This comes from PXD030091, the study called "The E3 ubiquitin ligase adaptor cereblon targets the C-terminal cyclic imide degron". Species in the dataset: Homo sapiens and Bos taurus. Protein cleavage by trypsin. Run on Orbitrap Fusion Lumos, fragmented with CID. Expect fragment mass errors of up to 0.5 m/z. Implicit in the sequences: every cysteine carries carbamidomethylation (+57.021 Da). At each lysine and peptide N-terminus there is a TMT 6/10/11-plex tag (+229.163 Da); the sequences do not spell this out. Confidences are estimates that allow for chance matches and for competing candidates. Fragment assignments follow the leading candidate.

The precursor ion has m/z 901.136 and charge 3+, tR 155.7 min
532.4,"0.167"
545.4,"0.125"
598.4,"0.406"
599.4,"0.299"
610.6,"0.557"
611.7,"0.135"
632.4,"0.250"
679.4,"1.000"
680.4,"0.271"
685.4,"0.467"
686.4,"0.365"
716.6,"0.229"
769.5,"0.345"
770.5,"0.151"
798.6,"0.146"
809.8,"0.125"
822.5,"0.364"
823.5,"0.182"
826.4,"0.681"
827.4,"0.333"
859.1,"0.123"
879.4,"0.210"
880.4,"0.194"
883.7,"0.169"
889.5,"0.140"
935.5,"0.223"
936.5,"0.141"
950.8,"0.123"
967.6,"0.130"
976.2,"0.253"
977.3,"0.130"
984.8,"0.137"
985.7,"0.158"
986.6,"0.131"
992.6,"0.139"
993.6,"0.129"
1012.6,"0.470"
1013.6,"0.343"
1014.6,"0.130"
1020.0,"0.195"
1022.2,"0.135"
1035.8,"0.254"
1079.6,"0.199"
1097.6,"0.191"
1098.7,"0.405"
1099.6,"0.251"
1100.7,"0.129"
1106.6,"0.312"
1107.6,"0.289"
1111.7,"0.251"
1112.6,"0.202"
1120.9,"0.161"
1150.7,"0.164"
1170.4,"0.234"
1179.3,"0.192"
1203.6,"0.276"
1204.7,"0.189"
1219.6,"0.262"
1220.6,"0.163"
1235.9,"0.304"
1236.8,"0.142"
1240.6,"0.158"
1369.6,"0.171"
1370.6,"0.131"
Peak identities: y5 at 545.4 | y6 at 632.4 | y7 at 769.5 | y9 at 1012.6 | y10 at 1111.7 | y11 at 1240.6 | y12 at 1369.6 | y12++ at 685.4 | y14++ at 798.6 | y20++ at 1150.7 | b5 at 822.5 | b6 at 935.5 | b7 at 992.6 | b8 at 1106.6 | b9 at 1219.6 | b16++ at 1035.8 | b19++ at 1179.3 | b20++ at 1235.9 | y7 M+1 at 770.5 | b5 M+1 at 823.5 | b6 M+1 at 936.5 | y9 M+1 at 1013.6 | y10 M+1 at 1112.6 | b9 M+1 at 1220.6 | y12 M+1 at 1370.6
Candidate: GDWSFLGNILEEVNEHSTVIGR, 90%
Mods: only the fixed ones; Calculated mass: 2700.3710 Da; Cleavages seen: 15 of 21; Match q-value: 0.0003; Precursor neutral mass: 2700.386 Da; Order not fixed by the main ion series: G1-D2, W3-F5, N14-E15, T18-V19, G21-R22